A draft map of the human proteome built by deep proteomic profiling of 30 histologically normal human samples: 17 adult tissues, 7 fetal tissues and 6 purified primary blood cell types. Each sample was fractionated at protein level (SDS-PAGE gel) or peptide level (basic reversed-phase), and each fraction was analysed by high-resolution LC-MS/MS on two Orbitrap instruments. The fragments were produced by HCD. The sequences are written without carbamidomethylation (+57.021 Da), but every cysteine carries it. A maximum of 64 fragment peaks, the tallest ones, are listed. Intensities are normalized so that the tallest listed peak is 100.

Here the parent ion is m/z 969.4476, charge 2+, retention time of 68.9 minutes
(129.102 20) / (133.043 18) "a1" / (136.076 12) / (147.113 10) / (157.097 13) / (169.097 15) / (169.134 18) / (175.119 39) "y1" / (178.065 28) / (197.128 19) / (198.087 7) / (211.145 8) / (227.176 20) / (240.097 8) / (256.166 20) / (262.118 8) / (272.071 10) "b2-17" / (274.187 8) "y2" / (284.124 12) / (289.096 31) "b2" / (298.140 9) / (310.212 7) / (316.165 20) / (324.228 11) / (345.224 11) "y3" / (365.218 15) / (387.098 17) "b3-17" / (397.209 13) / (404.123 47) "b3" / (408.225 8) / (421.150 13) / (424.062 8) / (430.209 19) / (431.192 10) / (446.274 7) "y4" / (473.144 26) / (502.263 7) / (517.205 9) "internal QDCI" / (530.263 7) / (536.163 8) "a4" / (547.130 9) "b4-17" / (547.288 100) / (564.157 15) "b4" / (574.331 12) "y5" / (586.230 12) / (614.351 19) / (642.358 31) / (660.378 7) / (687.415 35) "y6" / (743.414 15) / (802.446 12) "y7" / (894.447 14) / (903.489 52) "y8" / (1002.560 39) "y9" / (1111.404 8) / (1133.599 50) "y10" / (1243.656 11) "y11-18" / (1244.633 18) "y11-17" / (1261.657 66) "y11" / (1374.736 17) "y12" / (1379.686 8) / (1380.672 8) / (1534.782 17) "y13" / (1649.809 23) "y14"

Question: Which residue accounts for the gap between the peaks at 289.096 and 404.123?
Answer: Here the gap is 115.027, a match for aspartate (D) with its residue mass of 115.027.

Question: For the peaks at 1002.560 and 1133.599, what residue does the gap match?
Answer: The distance between the peaks is 131.039, which fits the residue mass of methionine (M), 131.040.

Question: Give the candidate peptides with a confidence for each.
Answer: CQDCIQMVTDIQTAVR - firm

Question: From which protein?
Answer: Prosaposin (PSAP, P07602), residues 198 to 213.